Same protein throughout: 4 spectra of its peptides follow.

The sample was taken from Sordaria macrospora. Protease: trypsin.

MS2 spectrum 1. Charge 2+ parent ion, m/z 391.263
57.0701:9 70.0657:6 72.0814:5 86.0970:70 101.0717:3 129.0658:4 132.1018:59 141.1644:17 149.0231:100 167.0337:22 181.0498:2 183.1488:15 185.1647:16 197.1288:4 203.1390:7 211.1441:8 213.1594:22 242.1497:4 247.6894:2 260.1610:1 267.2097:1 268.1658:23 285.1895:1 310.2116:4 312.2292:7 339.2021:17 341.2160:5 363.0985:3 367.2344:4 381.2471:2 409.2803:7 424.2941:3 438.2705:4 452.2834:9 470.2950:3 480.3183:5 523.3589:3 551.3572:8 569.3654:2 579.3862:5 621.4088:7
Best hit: LVVPIGAL
Confidence: 0.99
Labelled peaks: {"86.0970": "imm L/I", "132.1018": "y1", "268.1658": "internal PIG", "213.1594": "b2", "339.2021": "internal PIGA", "185.1647": "a2", "183.1488": "internal PI-CO", "211.1441": "internal PI", "203.1390": "y2", "409.2803": "b4", "312.2292": "b3", "70.0657": "imm P", "72.0814": "imm V", "579.3862": "b6", "129.0658": "internal GA", "242.1497": "y3-H2O", "367.2344": "internal VPIG", "310.2116": "internal VPI", "197.1288": "internal VP", "470.2950": "y5", "101.0717": "internal GA-CO", "569.3654": "y6", "260.1610": "y3"}

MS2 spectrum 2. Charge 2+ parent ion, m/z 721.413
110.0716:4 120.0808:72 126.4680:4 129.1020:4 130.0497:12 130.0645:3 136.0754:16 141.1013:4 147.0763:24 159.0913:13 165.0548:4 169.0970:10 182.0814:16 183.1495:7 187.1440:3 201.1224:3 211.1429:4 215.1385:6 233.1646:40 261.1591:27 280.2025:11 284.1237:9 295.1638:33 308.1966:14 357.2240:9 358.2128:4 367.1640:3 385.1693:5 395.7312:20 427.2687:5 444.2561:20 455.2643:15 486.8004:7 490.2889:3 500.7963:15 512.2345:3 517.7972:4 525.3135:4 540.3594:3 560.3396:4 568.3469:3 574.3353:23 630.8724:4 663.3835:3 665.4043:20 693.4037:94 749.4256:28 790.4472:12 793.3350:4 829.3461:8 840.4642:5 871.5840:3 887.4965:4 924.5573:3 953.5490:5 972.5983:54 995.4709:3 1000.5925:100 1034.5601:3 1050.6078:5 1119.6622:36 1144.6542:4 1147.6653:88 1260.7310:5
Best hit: LSRPAPAPPIFLY
Confidence: 0.99
Labelled peaks: {"1000.5925": "b10", "693.4037": "b7", "1147.6653": "b11", "120.0808": "imm F", "972.5983": "a10", "233.1646": "internal IF-CO", "1119.6622": "a11", "295.1638": "y2", "749.4256": "y6", "261.1591": "internal IF", "574.3353": "b11++", "665.4043": "a7", "395.7312": "b8++", "444.2561": "b9++", "136.0754": "imm Y", "182.0814": "y1", "500.7963": "b10++", "455.2643": "internal PPIF", "308.1966": "internal PPI", "790.4472": "b8", "169.0970": "internal PA", "357.2240": "b3", "183.1495": "internal PI-CO", "1260.7310": "b12", "358.2128": "internal PIF", "630.8724": "b12++", "141.1013": "internal PA-CO", "887.4965": "b9", "525.3135": "b5", "211.1429": "internal PI", "568.3469": "internal PPIFL", "201.1224": "b2"}

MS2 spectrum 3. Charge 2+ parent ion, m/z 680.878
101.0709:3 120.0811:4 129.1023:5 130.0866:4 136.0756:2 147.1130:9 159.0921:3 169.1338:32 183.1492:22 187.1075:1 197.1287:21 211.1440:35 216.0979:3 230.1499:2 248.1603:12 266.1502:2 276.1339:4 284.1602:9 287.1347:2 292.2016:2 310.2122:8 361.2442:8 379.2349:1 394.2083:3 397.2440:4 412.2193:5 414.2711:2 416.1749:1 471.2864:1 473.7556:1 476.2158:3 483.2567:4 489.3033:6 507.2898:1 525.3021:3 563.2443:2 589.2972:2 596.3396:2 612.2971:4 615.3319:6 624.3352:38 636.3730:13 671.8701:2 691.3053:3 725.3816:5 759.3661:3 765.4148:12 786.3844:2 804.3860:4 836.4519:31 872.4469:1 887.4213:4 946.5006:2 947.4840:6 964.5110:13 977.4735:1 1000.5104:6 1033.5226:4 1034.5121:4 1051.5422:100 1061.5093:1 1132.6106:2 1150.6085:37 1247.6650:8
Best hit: LPVSQAEFQLTK
Confidence: 0.99
Labelled peaks: {"1051.5422": "y9", "624.3352": "y11++", "1150.6085": "y10", "211.1440": "b2", "169.1338": "internal PV-CO", "836.4519": "y7", "183.1492": "a2", "197.1287": "internal PV", "636.3730": "y5", "964.5110": "y8", "765.4148": "y6", "248.1603": "y2", "147.1130": "y1", "284.1602": "internal PVS", "361.2442": "y3", "1247.6650": "y11", "310.2122": "b3", "1000.5104": "b9", "489.3033": "y4", "947.4840": "y8-NH3", "615.3319": "y11-H2O++", "725.3816": "b7", "129.1023": "y1-H2O", "412.2193": "internal PVSQ", "120.0811": "imm F", "397.2440": "b4", "1033.5226": "y9-H2O", "1034.5121": "y9-NH3", "276.1339": "internal FQ", "483.2567": "internal PVSQA", "130.0866": "y1-NH3", "612.2971": "internal PVSQAE", "216.0979": "internal SQ", "101.0709": "imm Q", "525.3021": "b5", "476.2158": "internal QAEF", "230.1499": "y2-H2O", "596.3396": "b6", "946.5006": "y8-H2O", "266.1502": "internal PVS-H2O", "287.1347": "internal SQA", "292.2016": "b3-H2O", "671.8701": "p-H2O++", "416.1749": "internal SQAE", "872.4469": "b8", "507.2898": "b5-H2O", "473.7556": "y8-H2O++", "187.1075": "internal VS", "379.2349": "b4-H2O"}

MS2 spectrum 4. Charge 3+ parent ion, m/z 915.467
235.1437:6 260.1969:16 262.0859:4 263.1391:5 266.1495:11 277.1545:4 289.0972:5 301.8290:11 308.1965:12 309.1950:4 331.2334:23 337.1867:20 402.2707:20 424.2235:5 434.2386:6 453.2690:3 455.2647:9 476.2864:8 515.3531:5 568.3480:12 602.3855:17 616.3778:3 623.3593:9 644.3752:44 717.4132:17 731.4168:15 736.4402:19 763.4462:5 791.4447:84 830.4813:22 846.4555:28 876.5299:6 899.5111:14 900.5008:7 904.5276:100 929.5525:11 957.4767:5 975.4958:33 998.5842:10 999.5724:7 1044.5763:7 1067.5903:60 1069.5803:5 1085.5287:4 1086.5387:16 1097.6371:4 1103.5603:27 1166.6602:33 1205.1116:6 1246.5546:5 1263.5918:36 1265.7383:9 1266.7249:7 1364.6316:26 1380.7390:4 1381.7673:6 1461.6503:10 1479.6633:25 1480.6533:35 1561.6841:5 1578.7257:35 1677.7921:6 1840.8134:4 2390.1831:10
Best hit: PAPAPPIFLYVVDTC[+57.0215]QEEDSLAALK
Confidence: 0.99
Labelled peaks: {"904.5276": "b9", "791.4447": "b8", "1067.5903": "b10", "644.3752": "b7", "1263.5918": "y11", "1578.7257": "y14", "1166.6602": "b11", "975.4958": "y9", "846.4555": "y8", "1103.5603": "y10", "1364.6316": "y12", "1479.6633": "y13", "331.2334": "y3", "337.1867": "b4", "402.2707": "y4", "717.4132": "y7", "602.3855": "y6", "1086.5387": "y10-NH3", "260.1969": "y2", "731.4168": "internal PPIFLY", "308.1965": "internal PPI", "568.3480": "internal PPIFL", "266.1495": "b3", "2390.1831": "y21-H2O", "1461.6503": "y13-H2O", "1265.7383": "b12", "455.2647": "internal PPIF", "476.2864": "internal PAPPI", "1677.7921": "y15", "434.2386": "b5", "235.1437": "internal YV-CO", "876.5299": "a9", "263.1391": "internal YV", "1246.5546": "y11-NH3", "289.0972": "internal C[+57.0215]Q", "763.4462": "a8", "515.3531": "y5", "424.2235": "internal FLY", "262.0859": "internal TC[+57.0215]", "277.1545": "internal LY", "616.3778": "a7"}

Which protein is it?
Protein transport protein SEC23 (SMACR_04008, A0A8S8ZPE0).

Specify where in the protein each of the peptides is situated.
LVVPIGAL (36-43), LSRPAPAPPIFLY (122-134), PAPAPPIFLYVVDTCQEEDSLAALK (125-149), LPVSQAEFQLTK (235-246).

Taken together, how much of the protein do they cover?
Coverage by residue: 48 of 775 (6%).